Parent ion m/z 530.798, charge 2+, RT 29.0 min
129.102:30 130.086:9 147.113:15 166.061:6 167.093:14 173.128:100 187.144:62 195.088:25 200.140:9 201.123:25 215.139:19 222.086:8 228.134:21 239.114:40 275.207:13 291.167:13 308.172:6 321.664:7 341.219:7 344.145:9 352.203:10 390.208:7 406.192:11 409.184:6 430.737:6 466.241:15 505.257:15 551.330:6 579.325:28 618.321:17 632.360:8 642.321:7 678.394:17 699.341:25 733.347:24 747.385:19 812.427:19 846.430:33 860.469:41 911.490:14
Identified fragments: [(147.113, "y1"), (275.207, "y2"), (632.360, "y5"), (747.385, "y6"), (860.469, "y7"), (430.737, "y7 2+"), (201.123, "b2"), (129.102, "y1-H2O"), (130.086, "y1-NH3"), (308.172, "y5-NH3 2+"), (173.128, "a2"), (344.145, "internal LDD")]
Shortlist:
#1 SILDDIEKK (0.99)
Chemical formula: C46H81N11O17 | Calculated monoisotopic mass: 1059.5812 Da | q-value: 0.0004 | Measured neutral mass: 1059.581 Da | Residues whose order the peaks leave open: S1-I2, D5-E7

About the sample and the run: BioID proximity labelling in gametocytes, streptavidin enrichment of biotinylated proteins, then LC-MS/MS proteomics. Digestion enzyme: trypsin. Dissociation method: HCD.